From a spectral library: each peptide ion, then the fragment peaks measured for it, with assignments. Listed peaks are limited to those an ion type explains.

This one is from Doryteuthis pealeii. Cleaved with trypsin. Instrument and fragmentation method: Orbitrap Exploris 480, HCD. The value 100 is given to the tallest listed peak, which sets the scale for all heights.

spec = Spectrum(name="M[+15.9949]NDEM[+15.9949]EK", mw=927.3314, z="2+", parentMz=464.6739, ms2=[(102.055,16,"imm(E)"),(129.102,94,"y1-H2O"),(130.086,51,"y1-NH3"),(147.113,100,"y1"),(198.087,19,"b2-CH4SO"),(245.059,17,"b2-NH3"),(258.145,44,"y2-H2O"),(262.085,18,"b2"),(276.155,26,"y2"),(359.193,24,"y3-CH4SO"),(360.086,12,"b3-NH3"),(423.191,44,"y3"),(432.674,15,"precursor-CH4SO^2+"),(442.156,10,"b4-CH4SO"),(488.237,26,"y4-CH4SO"),(534.225,30,"y4-H2O"),(552.234,32,"y4"),(603.262,38,"y5-CH4SO"),(667.258,52,"y5"),(717.306,22,"y6-CH4SO"),(781.305,13,"y6")])
Match probability: 99%

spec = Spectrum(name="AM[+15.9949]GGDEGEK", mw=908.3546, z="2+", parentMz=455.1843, ms2=[(102.055,44,"imm(E)"),(129.102,94,"y1-H2O"),(130.086,58,"y1-NH3"),(147.113,82,"y1"),(155.082,33,"b2-CH4SO"),(212.103,14,"b3-CH4SO"),(219.080,14,"b2"),(258.145,16,"y2-H2O"),(276.156,12,"y2"),(333.177,38,"y3"),(384.152,8,"b5-CH4SO"),(423.186,21,"precursor-CH4SO^2+"),(444.213,10,"y4-H2O"),(462.220,25,"y4"),(634.266,14,"y6"),(691.289,100,"y7"),(774.326,8,"y8-CH4SO")])
Match probability: 99%